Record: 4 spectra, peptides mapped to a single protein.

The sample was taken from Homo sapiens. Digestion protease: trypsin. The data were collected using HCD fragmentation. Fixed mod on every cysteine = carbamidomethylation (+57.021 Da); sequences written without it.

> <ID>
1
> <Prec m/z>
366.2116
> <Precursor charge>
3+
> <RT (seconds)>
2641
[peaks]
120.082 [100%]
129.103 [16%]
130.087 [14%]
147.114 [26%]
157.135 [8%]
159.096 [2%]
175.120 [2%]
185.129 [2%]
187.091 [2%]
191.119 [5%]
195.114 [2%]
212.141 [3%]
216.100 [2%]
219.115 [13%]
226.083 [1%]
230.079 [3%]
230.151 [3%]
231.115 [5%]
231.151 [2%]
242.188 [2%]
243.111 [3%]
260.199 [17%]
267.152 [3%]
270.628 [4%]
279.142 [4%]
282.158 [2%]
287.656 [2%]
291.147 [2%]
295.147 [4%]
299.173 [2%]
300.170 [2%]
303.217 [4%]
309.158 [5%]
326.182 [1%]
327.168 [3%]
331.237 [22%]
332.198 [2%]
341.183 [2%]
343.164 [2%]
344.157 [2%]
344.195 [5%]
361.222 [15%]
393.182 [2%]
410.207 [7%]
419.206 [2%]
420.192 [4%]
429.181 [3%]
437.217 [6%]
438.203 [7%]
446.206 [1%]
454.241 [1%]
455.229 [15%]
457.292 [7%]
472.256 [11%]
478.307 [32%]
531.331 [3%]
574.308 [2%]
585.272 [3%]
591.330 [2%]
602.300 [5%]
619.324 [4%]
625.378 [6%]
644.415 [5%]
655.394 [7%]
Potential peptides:
1) KTNQFFAIK: 99%
Annotated peaks:
| m/z | ion |
|---|---|
| 120.082 | immonium F |
| 129.103 | y1-H2O |
| 130.087 | y1-NH3 |
| 147.114 | y1 |
| 157.135 | int AI-CO |
| 185.129 | int AI |
| 191.119 | int FA-CO |
| 212.141 | b2-H2O |
| 216.100 | int TN |
| 219.115 | int FA |
| 230.151 | b2 |
| 242.188 | y2-H2O |
| 243.111 | int NQ |
| 260.199 | y2 |
| 267.152 | int FF-CO |
| 295.147 | int FF |
| 326.182 | b3-H2O |
| 327.168 | b3-NH3 |
| 331.237 | y3 |
| 332.198 | int FAI |
| 344.157 | int TNQ |
| 344.195 | b3 |
| 454.241 | b4-H2O |
| 455.229 | b4-NH3 |
| 472.256 | b4 |
| 478.307 | y4 |
| 591.330 | a5 |
| 602.300 | b5-NH3 |
| 619.324 | b5 |
| 625.378 | y5 |

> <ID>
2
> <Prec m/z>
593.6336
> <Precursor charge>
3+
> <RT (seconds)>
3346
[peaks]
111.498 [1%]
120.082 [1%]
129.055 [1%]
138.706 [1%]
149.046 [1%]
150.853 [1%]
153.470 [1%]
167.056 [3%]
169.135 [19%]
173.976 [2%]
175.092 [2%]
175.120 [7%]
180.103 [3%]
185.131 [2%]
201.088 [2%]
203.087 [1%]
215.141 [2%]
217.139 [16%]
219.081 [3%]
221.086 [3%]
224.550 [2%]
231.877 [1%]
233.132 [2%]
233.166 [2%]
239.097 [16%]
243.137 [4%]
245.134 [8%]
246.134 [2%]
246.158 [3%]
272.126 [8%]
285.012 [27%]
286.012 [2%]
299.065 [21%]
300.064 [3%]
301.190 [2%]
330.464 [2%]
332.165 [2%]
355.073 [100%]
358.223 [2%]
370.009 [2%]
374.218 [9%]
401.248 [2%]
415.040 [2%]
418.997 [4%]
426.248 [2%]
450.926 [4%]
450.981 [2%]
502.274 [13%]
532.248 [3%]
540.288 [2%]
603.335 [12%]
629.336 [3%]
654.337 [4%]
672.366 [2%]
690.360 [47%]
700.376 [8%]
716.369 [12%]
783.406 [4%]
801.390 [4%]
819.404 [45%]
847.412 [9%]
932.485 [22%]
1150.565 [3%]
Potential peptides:
1) LMAEALAM(ox)IESTQQAR: 98%
Annotated peaks:
| m/z | ion |
|---|---|
| 175.120 | y1 |
| 217.139 | a2 |
| 245.134 | b2 |
| 246.158 | y2 |
| 272.126 | int AEA |
| 332.165 | int LAM(ox) |
| 374.218 | y3 |
| 502.274 | y4 |
| 629.336 | b6 |
| 690.360 | y6 |
| 700.376 | b7 |
| 801.390 | y7-H2O |
| 819.404 | y7 |
| 847.412 | b8 |
| 932.485 | y8 |
| 1150.565 | y10 |

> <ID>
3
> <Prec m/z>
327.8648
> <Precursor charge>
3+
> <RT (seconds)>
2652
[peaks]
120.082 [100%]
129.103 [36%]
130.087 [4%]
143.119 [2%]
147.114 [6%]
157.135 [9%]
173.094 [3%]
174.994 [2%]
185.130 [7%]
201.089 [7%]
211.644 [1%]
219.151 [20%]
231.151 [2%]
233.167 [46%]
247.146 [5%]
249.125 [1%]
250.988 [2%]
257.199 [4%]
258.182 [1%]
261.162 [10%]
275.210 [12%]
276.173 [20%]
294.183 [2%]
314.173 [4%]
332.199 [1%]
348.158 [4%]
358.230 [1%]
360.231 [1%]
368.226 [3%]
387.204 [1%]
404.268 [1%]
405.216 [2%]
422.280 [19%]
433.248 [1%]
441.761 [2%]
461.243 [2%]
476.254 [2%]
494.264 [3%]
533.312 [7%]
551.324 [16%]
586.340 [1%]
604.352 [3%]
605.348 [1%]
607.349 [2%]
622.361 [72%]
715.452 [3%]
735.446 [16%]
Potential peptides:
1) VFLAEFKK: 99%
Annotated peaks:
| m/z | ion |
|---|---|
| 120.082 | immonium F |
| 129.103 | y1-H2O |
| 130.087 | y1-NH3 |
| 147.114 | y1 |
| 157.135 | int LA-CO |
| 173.094 | int AE-CO |
| 185.130 | int LA |
| 201.089 | int AE |
| 211.644 | y3++ |
| 219.151 | a2 |
| 233.167 | int FL-CO |
| 247.146 | b2 |
| 257.199 | y2-H2O |
| 258.182 | y2-NH3 |
| 261.162 | int FL |
| 275.210 | y2 |
| 276.173 | int FK |
| 314.173 | int LAE |
| 332.199 | int FLA |
| 348.158 | int AEF |
| 360.231 | b3 |
| 368.226 | y6++ |
| 387.204 | int EFK-H2O |
| 404.268 | y3-H2O |
| 405.216 | int EFK |
| 422.280 | y3 |
| 433.248 | y7-NH3++ |
| 441.761 | y7++ |
| 461.243 | int FLAE |
| 476.254 | int AEFK |
| 533.312 | y4-H2O |
| 551.324 | y4 |
| 604.352 | y5-H2O |
| 622.361 | y5 |
| 735.446 | y6 |

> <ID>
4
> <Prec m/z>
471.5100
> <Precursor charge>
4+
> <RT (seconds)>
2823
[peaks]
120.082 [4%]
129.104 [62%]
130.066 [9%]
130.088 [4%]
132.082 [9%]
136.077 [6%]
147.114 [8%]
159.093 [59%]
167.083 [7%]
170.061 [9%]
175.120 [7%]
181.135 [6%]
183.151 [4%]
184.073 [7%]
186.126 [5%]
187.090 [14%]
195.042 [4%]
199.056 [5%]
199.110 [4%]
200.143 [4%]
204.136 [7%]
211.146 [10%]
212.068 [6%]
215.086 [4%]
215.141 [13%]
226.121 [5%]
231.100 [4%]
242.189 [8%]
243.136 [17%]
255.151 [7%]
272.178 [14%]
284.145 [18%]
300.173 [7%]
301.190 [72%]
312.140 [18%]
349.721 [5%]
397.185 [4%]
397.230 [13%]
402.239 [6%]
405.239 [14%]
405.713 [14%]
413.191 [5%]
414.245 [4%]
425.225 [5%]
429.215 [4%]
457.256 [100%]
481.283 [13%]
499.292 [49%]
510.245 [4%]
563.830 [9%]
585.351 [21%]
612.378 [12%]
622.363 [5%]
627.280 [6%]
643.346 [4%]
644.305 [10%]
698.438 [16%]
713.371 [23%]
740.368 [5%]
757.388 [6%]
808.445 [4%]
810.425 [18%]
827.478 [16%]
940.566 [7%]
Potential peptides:
1) NNGKTEIWLELKPQGR: 99%
Annotated peaks:
| m/z | ion |
|---|---|
| 159.093 | immonium W |
| 175.120 | y1 |
| 212.068 | b2-NH3 |
| 349.721 | y6++ |
| 397.185 | b4-NH3 |
| 405.239 | y7-H2O++ |
| 414.245 | y7++ |
| 429.215 | int EIW |
| 457.256 | y4 |
| 563.830 | y9++ |
| 585.351 | y5 |
| 627.280 | b6-NH3 |
| 644.305 | b6 |
| 698.438 | y6 |
| 740.368 | b7-NH3 |
| 757.388 | b7 |
| 827.478 | y7 |
| 940.566 | y8 |

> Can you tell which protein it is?
Protein kinase C theta type (PRKCQ, Q04759).

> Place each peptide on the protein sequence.
NNGKTEIWLELKPQGR (99-114), LMAEALAMIESTQQAR (287-302), VFLAEFKK (394-401), KTNQFFAIK (401-409).

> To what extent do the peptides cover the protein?
The covered part amounts to 48 of 706 residues (7%).